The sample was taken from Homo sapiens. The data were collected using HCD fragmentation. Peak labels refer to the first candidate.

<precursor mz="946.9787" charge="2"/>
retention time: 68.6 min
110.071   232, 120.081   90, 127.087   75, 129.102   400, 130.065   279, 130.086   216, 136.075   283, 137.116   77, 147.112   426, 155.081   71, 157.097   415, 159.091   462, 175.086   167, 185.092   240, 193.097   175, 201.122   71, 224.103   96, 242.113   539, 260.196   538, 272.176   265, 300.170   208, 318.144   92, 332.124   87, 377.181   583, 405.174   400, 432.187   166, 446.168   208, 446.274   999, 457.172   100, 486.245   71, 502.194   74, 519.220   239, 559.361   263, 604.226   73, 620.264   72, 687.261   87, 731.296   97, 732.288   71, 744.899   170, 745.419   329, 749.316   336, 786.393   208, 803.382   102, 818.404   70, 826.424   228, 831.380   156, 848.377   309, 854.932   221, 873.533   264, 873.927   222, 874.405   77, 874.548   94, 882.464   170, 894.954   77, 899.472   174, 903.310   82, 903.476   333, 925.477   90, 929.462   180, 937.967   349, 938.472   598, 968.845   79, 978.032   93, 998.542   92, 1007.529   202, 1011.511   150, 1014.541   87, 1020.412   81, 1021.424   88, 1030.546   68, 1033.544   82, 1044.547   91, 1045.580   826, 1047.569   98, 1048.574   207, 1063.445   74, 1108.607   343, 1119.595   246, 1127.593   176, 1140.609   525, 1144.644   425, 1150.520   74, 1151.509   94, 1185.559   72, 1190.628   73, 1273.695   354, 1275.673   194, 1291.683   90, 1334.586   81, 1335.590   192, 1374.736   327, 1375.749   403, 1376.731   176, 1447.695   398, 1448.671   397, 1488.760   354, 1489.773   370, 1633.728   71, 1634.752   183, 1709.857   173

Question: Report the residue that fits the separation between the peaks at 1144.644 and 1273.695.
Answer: gap=129.051; residue=glutamate (E); residue mass=129.043

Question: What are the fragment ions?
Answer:
147.112,y1 +K
260.196,y2 +L
446.274,y3 +W
559.361,y4 +I
873.533,y6 +KW
1045.580,y8 +GD
1144.644,y9 +V
1273.695,y10 +E
1374.736,y11 +T
1488.760,y12 +N
744.899,y12++
826.424,y13++ +Y
854.932,y14++ +G
903.476,y15++ +P
185.092,b2 +SP
242.113,b3 +G
405.174,b4 +Y
519.220,b5 +N
620.264,b6 +T
749.316,b7 +E
848.377,b8 +V
1020.412,b10 +GD
1334.586,b12 +KW
1447.695,b13 +I
873.927,b15++ +WL
129.102,y1-H2O
130.086,y1-NH3
894.954,y15-NH3++
224.103,b3-H2O
502.194,b5-NH3
731.296,b7-H2O
732.288,b7-NH3
157.097,a2
377.181,a4
937.967,precursor-H2O++
938.472,precursor-NH3++
127.087,internal PG-CO
155.081,internal PG
272.176,internal WI-CO
300.170,internal WI
318.144,internal PGY
432.187,internal PGYN
486.245,internal WIW
136.075,immonium Y
159.091,immonium W
1375.749,y11 M+1
1489.773,y12 M+1

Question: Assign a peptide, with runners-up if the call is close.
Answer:
1) SPGYNTEVGDKWIWLK [confident]